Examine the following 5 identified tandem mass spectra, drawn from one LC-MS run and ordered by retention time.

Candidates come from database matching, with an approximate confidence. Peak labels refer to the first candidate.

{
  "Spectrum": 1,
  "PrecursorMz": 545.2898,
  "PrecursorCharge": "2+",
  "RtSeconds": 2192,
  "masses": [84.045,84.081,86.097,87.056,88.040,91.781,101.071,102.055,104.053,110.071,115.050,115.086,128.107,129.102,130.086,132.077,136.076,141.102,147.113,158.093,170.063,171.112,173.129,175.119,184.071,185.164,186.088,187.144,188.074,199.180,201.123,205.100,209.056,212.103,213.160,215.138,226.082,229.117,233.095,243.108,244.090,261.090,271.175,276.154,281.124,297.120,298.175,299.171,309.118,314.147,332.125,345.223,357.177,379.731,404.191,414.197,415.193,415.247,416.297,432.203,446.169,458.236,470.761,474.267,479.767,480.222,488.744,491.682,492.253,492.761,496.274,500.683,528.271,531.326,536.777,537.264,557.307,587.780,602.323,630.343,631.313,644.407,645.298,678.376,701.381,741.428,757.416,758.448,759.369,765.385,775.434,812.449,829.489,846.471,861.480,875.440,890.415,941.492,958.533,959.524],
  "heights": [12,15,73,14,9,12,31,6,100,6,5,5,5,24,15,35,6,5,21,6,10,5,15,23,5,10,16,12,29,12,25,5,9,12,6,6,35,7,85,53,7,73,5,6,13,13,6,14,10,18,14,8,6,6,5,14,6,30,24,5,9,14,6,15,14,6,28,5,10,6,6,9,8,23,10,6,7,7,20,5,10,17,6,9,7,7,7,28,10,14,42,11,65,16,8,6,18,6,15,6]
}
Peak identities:
imm. M: 104.053
a(2): 233.095
b(2): 261.090
imm. L/I: 86.097
y(7): 829.489
y(7)^2: 415.247
y(6): 758.448
int(ID-CO): 201.123
y(1)-H2O: 129.102
y(3): 416.297
y(4): 531.326
y(1): 147.113
y(5): 644.407
int(AN): 186.088
y(8): 958.533
y(1)-NH3: 130.086
imm. K-NH3: 84.081
int(ANID): 414.197
imm. N: 87.056
b(3): 332.125
y(8)^2: 479.767
int(ANI): 299.171
imm. E-H2O: 84.045
p-NH3^2: 536.777
b(4): 446.169
imm. D: 88.040
int(ID): 229.117
y(6)-NH3: 741.428
y(6)^2: 379.731
y(8)-H2O^2: 470.761
int(AN-CO): 158.093
imm. E: 102.055
Sequences that fit:
1) MEANIDRIK (confidence 0.99)
Matched intensity: 50%
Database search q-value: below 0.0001
Further peaks fit a co-eluting peptide: GGPNYQEGLR, charge 2, m/z 545.77; its peaks: b(2) 115.050, y(1) 175.119, b(3) 212.103, y(3) 345.223, y(4) 474.267, y(5) 602.323, y(6) 765.385

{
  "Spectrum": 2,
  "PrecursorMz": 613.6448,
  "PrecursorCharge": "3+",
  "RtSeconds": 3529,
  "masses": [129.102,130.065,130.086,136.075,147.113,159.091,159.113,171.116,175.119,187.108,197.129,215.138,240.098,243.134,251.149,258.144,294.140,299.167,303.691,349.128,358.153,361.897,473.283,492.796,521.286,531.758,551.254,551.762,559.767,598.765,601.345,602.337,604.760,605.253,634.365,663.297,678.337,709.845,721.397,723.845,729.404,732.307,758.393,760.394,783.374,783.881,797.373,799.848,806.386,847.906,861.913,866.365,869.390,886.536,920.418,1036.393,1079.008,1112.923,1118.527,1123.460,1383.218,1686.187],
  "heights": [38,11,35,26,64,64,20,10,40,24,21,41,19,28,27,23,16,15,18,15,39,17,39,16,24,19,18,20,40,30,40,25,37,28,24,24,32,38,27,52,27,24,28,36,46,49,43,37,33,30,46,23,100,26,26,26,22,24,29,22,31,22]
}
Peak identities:
y(1): 175.119
y(9)^2: 559.767
y(6): 760.394
y(9): 1118.527
b(2): 251.149
b(7): 721.397
y(7): 920.418
b(5): 521.286
b(6): 634.365
b(10)-NH3^2: 531.758
y(9)-NH3^2: 551.254
Sequences that fit:
1) LHVGNISPTC(cam)TNQELR (confidence 0.90)
Matched intensity: 16%
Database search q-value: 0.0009

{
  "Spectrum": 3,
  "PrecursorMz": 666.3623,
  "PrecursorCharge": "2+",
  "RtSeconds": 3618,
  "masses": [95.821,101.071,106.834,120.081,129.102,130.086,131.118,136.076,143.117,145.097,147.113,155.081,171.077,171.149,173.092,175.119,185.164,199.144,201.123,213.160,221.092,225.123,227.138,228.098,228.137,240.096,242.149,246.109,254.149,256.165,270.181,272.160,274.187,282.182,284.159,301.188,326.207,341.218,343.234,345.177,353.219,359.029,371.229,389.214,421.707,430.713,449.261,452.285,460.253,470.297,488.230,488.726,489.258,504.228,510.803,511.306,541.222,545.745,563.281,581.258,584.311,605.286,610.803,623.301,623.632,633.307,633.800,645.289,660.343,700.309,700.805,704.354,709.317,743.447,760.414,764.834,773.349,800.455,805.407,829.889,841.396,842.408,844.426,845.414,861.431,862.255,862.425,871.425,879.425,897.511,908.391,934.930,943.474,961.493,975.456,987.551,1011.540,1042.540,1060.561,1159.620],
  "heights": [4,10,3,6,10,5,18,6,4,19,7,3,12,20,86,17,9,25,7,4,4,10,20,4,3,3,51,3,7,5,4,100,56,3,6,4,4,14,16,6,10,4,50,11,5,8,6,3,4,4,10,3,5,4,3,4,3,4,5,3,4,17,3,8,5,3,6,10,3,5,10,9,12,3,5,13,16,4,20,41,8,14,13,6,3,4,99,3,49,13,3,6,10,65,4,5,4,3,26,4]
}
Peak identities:
b(3): 272.160
y(8): 862.425
b(2): 173.092
y(9): 961.493
y(2): 274.187
b(4): 371.229
y(10): 1060.561
int(VV): 199.144
int(VV-CO): 171.149
y(7): 805.407
a(2): 145.097
y(1): 175.119
y(5): 605.286
a(4): 343.234
y(3): 389.214
y(9)-H2O: 943.474
b(4)-H2O: 353.219
y(6): 704.354
int(TV): 201.123
b(3)-H2O: 254.149
int(VVG): 256.165
int(AVV): 270.181
b(5): 470.297
y(11): 1159.620
b(2)-H2O: 155.081
b(5)-H2O: 452.285
Sequences that fit:
1) TAVVVGTVTDDVR (confidence 0.99)
Matched intensity: 54%
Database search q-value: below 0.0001

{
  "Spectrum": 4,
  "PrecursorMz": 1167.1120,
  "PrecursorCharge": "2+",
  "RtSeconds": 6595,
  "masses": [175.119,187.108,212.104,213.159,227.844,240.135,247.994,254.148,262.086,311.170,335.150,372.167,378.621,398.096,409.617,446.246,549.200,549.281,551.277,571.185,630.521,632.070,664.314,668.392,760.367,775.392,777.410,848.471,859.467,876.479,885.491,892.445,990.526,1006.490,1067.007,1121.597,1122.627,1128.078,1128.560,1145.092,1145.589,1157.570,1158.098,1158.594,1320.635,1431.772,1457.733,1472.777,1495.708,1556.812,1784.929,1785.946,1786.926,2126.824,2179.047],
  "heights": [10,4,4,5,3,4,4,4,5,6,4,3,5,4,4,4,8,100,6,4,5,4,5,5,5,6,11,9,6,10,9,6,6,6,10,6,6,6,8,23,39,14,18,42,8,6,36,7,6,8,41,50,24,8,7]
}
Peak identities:
y(4): 549.281
b(17) 13C: 1785.946
p-NH3^2: 1158.594
b(17): 1784.929
y(13): 1457.733
p-H2O^2: 1158.098
b(7): 777.410
b(8): 876.479
y(1): 175.119
y(14): 1556.812
int(PNV): 311.170
y(5): 664.314
int(TC(cam)): 262.086
y(2): 335.150
b(3)-H2O: 254.148
int(PN): 212.104
int(VS): 187.108
Sequences that fit:
1) LTGMAFRVPTPNVSVVDLTC(cam)R (confidence 0.90)
Matched intensity: 55%
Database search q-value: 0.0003

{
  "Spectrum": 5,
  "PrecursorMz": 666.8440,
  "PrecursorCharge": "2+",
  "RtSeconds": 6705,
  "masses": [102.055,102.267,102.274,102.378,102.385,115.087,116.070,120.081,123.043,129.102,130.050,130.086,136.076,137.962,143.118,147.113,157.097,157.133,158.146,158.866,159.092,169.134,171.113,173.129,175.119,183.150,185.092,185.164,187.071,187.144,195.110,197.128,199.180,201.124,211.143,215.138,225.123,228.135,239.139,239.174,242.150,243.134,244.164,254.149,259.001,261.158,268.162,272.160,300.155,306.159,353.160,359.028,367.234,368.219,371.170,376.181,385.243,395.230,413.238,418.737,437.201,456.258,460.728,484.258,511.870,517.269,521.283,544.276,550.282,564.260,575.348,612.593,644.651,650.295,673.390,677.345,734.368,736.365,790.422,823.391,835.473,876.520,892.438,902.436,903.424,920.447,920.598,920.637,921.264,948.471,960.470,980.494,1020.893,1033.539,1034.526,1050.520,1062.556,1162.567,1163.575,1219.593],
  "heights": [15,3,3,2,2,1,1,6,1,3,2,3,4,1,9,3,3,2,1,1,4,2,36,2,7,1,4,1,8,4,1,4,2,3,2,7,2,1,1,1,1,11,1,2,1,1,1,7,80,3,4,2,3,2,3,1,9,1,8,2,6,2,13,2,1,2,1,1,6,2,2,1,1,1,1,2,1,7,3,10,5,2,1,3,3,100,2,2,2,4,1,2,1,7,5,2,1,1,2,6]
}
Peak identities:
y(7): 920.447
b(3): 300.155
b(2): 171.113
imm. E: 102.055
y(7)^2: 460.728
int(EL): 243.134
y(6): 823.391
a(4): 385.243
a(2): 143.118
int(GE): 187.071
b(4): 413.238
a(3): 272.160
int(EL-CO): 215.138
y(1): 175.119
y(8): 1033.539
y(5): 736.365
y(10): 1219.593
y(4): 550.282
y(3): 437.201
imm. W: 159.092
int(PS): 185.092
int(PSW-H2O): 353.160
y(7)-NH3: 903.424
y(7)-H2O: 902.436
int(PSW): 371.170
y(2): 306.159
int(PS-CO): 157.097
y(8)^2: 517.269
int(LP): 211.143
int(LPSW): 484.258
int(EL-H2O): 225.123
y(9): 1162.567
b(4)-H2O: 395.230
int(LP-CO): 183.150
Sequences that fit:
1) LGELPSWIMMR (confidence 0.99)
Matched intensity: 75%
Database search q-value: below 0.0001

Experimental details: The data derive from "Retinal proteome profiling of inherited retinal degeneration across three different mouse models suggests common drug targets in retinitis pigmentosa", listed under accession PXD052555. The sample originates from Mus musculus. Retinal proteomes of inherited retinal degeneration mouse models were compared with age- and sex-matched wild-type mice to find shared disease pathways and possible drug targets in retinitis pigmentosa. This set holds the rd10 cohort reared in darkness to postnatal day 28, then moved to cyclic light and sampled at postnatal day 38, with 6 rd10 and 6 wild-type retinas analysed by data-dependent acquisition. Experimental condition: material: retina; genotype: wild type; health: healthy; time: postnatal day 38; setting: dark rearing to postnatal day 28, then cyclic light rearing for 9 days; sex: male. The sample was digested using trypsin. Instrument: Q Exactive (fragmentation by HCD).